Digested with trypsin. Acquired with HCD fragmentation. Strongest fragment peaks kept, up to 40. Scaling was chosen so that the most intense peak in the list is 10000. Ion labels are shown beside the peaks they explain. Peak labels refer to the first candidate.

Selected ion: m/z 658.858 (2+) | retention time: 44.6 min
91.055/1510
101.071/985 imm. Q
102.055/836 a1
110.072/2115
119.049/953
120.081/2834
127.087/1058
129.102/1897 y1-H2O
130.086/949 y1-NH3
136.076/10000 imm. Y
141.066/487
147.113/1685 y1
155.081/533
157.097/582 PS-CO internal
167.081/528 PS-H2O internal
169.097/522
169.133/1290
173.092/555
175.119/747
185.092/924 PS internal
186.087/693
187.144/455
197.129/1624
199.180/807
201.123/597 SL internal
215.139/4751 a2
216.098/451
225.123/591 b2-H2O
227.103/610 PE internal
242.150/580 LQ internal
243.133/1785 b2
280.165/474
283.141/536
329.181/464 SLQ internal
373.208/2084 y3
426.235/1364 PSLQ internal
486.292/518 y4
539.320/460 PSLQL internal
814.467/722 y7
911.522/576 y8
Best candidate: ELYPSLQLPEK - secure
PTMs: none
Matched intensity: 65%
Bond coverage: 6 of 10
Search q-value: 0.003
Observed mass: 1315.701 Da
Stretches of unproven order: E1-L2, S5-Q7, P9-E10